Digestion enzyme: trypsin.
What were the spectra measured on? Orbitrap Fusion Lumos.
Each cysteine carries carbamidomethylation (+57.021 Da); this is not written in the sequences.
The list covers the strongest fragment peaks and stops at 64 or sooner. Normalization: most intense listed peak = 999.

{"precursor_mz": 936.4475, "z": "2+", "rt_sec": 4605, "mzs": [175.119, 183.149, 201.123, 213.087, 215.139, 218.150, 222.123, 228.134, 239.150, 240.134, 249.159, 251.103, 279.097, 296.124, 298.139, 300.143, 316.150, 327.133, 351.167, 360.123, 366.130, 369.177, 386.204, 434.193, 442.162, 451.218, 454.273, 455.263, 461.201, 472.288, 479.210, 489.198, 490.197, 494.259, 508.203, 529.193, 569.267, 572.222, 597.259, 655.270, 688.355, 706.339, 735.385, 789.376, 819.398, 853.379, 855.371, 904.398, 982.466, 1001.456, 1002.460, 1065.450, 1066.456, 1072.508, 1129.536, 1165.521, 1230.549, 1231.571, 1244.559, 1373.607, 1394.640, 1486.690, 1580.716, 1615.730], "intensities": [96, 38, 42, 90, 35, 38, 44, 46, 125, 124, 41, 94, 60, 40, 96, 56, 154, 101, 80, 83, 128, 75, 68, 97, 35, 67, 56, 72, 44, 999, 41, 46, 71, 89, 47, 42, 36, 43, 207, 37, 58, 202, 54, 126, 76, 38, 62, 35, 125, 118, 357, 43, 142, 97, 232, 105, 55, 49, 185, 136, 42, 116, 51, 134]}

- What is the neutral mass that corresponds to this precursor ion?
  Applying (m/z − 1.00728) × 2 yields 1870.880 Da.

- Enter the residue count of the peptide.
  Peptide length = 15 residues.

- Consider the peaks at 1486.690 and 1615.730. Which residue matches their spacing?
  Delta = 129.040; match: glutamate (E) (residue mass 129.043).

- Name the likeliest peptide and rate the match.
  QKELEDFYMTDPISR (confidence 0.99)

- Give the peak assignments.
  175.12 = y1 | 201.12 = internal IS | 213.09 = internal DP | 239.15 = b2-H2O | 240.13 = b2-NH3 | 369.18 = b3-NH3 | 386.20 = b3 | 454.27 = y4-H2O | 455.26 = y4-NH3 | 472.29 = y4 | 688.36 = y6 | 819.40 = y7 | 982.47 = y8 | 1129.54 = y9 | 1244.56 = y10 | 1373.61 = y11 | 1486.69 = y12 | 1615.73 = y13

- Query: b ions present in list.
  b3.

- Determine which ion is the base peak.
  That's y4 at m/z 472.288, in other words the last 4 residues (PISR), charge 1+.